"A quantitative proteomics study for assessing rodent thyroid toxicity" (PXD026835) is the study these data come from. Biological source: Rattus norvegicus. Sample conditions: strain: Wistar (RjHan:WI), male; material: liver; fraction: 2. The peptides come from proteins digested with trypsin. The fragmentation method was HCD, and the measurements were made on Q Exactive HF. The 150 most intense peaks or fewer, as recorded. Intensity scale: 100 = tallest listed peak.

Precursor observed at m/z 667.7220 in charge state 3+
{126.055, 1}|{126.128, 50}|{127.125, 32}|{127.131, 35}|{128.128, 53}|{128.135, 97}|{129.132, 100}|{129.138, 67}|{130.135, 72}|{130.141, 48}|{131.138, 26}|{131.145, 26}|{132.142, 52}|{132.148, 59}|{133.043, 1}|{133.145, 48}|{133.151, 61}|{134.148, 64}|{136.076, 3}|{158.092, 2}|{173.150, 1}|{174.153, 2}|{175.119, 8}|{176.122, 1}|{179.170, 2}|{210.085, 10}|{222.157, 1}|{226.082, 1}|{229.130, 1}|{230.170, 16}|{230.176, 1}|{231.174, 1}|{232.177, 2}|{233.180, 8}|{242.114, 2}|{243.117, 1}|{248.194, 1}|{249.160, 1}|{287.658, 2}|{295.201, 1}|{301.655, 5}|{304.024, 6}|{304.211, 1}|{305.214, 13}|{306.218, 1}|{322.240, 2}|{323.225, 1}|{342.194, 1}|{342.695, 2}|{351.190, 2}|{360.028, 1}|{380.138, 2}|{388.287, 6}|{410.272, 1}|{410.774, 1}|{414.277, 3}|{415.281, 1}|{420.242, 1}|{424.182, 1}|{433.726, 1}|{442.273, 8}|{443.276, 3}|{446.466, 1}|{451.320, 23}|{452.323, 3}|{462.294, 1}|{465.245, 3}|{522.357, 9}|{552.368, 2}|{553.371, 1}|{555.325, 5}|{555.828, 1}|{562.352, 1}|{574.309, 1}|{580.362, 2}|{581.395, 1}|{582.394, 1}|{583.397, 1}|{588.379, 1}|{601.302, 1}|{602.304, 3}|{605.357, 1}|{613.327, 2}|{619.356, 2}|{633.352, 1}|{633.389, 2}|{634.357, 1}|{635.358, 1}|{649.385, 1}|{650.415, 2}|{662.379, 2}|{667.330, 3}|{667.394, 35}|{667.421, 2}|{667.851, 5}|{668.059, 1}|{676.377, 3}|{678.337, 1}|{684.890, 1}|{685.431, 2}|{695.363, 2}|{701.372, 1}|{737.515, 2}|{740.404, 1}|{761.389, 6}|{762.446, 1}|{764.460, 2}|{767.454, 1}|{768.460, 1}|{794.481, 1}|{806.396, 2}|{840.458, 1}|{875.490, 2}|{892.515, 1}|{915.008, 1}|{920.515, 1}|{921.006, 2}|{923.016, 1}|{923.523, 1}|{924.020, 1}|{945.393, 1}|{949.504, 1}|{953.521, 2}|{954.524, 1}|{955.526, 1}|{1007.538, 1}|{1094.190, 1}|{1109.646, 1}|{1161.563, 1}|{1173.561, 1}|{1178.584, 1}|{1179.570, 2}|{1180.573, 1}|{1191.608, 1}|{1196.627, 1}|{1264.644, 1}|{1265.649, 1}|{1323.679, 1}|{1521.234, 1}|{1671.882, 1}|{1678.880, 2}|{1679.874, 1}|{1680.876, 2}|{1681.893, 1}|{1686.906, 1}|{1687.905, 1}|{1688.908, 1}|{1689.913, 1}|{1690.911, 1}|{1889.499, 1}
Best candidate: [TMTpro]-K[TMTpro]GEAN[Deamidated]QNQAK[TMTpro] (prob. 0.99)
Chemical formula: C67[13C]21H148N18[15N]6O27
Monoisotopic mass: 2000.1472 Da
Error: -1.5 ppm
Matched intensity: 79%
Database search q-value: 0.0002
Species: Rattus norvegicus
Neutral mass: 2000.144 Da
Residues whose order the peaks leave open: G2-E3
Fragment matches: [(126.13, "reporter"), (127.13, "reporter"), (127.13, "reporter"), (128.13, "reporter"), (128.14, "reporter"), (129.13, "reporter"), (129.14, "reporter"), (130.14, "reporter"), (130.14, "reporter"), (131.14, "reporter"), (131.15, "reporter"), (132.14, "reporter"), (132.15, "reporter"), (133.15, "reporter"), (133.15, "reporter"), (134.15, "reporter"), (305.21, "intact tag"), (306.22, "intact tag+i"), (451.32, "y1"), (452.32, "y1+i"), (462.29, "b3²⁺"), (522.36, "y2"), (555.33, "b5²⁺"), (555.83, "b5²⁺+i"), (619.36, "b6²⁺"), (633.39, "y3-NH3"), (650.42, "y3"), (676.38, "b7²⁺"), (737.52, "b1"), (740.40, "b8²⁺"), (764.46, "y4"), (875.49, "y5-NH3"), (892.52, "y5"), (1007.54, "y6"), (1109.65, "b5"), (1264.64, "y9"), (1265.65, "y9+i")]